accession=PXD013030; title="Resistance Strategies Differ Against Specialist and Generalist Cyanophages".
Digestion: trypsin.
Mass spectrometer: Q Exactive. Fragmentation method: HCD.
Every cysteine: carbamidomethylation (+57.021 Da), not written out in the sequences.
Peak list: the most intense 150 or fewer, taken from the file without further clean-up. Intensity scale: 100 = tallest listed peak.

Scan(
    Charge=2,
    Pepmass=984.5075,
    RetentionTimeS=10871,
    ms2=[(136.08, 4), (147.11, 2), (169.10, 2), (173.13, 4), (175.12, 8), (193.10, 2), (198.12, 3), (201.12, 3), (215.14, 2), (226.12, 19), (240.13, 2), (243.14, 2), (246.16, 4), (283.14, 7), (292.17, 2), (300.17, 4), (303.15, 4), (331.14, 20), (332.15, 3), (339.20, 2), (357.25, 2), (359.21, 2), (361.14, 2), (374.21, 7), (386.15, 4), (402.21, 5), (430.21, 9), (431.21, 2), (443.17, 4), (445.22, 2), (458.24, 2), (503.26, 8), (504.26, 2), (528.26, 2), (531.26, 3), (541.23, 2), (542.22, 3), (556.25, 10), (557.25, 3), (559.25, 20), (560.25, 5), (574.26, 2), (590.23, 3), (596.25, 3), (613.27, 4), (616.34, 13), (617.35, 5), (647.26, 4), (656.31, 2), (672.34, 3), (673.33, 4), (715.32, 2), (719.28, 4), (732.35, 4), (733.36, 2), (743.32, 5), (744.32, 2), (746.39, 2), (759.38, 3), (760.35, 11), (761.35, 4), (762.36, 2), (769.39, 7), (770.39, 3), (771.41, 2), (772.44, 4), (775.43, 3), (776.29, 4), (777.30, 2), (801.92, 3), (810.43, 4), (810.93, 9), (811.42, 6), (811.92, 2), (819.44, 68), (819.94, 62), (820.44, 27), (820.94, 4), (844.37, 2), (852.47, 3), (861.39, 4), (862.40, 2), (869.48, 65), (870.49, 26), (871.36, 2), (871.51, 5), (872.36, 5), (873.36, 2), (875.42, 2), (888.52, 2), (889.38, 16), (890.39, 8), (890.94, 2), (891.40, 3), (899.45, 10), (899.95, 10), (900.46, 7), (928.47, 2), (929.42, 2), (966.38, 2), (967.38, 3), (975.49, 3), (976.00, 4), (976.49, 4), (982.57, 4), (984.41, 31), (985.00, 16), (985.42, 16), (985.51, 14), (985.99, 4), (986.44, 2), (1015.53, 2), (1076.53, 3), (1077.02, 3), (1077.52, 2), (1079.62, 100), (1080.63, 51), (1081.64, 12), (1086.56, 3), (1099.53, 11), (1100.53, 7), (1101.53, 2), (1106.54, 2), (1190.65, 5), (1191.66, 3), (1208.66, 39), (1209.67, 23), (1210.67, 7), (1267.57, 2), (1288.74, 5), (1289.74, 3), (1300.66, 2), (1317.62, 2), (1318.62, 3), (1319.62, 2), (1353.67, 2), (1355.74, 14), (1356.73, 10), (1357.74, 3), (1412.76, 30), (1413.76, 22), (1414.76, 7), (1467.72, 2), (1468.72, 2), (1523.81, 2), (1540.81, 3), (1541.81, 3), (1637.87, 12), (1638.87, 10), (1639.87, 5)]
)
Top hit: IGCPQGFEPLPGVLEQAR - 99%
Theoretical neutral mass: 1966.9935 Da; Intensity explained: 78%; Backbone bonds with an ion: 15 of 17; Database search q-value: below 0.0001
Assignments: y1 (175.12), internal-PQ-CO (198.12), internal-LE-CO (215.14), internal-PQ (226.12), internal-LE (243.14), y2 (246.16), internal-PQG (283.14), a3 (303.15), b3 (331.14), b3 13C (332.15), y3 (374.21), internal-CPQ (386.15), internal-PQGF (430.21), internal-PQGF 13C (431.21), internal-GCPQ (443.17), y4 (503.26), y4 13C (504.26), a5 (528.26), b5 (556.25), b5 13C (557.25), internal-PQGFE (559.25), internal-PQGFE 13C (560.25), b6-NH3 (596.25), b6 (613.27), y5 (616.34), y5 13C (617.35), internal-PQGFEP (656.31), a7 (732.35), a7 13C (733.36), b7-NH3 (743.32), b7-NH3 13C (744.32), b7 (760.35), b7 13C (761.35), b7 13C2 (762.36), y7 (772.44), y15-H2O++ (810.43), y15-NH3++ (810.93), y15-NH3++ 13C (811.42), y15-NH3++ 13C2 (811.92), y15++ (819.44), y15++ 13C (819.94), y15++ 13C2 (820.44), y15++ 13C3 (820.94), a8 (861.39), a8 13C (862.40), y8 (869.48), y8 13C (870.49), b8-NH3 (872.36), b8-NH3 13C (873.36), b8 (889.38), b8 13C (890.39), y16-NH3++ (890.94), b8 13C2 (891.40), y16++ (899.45), y16++ 13C (899.95), y16++ 13C2 (900.46), y9 (982.57), b9 (986.44), y10 (1079.62), y10 13C (1080.63), y10 13C2 (1081.64), b10 (1099.53), b10 13C (1100.53), b10 13C2 (1101.53), y11-H2O (1190.65), y11-H2O 13C (1191.66), y11 (1208.66), y11 13C (1209.67), y11 13C2 (1210.67), y12 (1355.74), y12 13C (1356.73), y12 13C2 (1357.74), y13 (1412.76), y13 13C (1413.76), y13 13C2 (1414.76), y14 (1540.81), y14 13C (1541.81), y15 (1637.87), y15 13C (1638.87), y15 13C2 (1639.87)